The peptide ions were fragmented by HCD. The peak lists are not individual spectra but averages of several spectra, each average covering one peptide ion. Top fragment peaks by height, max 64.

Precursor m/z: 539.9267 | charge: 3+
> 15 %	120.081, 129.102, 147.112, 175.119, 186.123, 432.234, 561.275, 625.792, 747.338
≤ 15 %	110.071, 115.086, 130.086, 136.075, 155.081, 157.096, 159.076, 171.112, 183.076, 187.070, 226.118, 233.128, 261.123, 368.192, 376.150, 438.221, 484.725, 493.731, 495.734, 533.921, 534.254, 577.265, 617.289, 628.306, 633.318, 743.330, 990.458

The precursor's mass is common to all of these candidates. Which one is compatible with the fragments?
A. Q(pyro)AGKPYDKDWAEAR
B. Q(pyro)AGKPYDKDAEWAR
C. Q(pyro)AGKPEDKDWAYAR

Option B. Matched b and y fragment ions: 13 for A, 15 for B and 6 for C.

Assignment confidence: confident, 99%
Assigned peaks: 136.075 (immonium Y); 155.081 (a2); 159.076 (DA-CO internal); 175.119 (y1); 183.076 (b2); 186.123 (GK internal); 187.070 (DA internal); 233.128 (b5^2); 261.123 (PY internal); 368.192 (b4); 376.150 (PYD internal); 432.234 (y3); 438.221 (y7^2); 484.725 (b9-H2O^2); 493.731 (b9^2); 495.734 (y8^2); 533.921 (prec-H2O^3); 534.254 (prec-NH3^3); 561.275 (y4); 577.265 (y9^2); 625.792 (y10^2); 628.306 (b6); 743.330 (b7); 747.338 (y6); 990.458 (y8)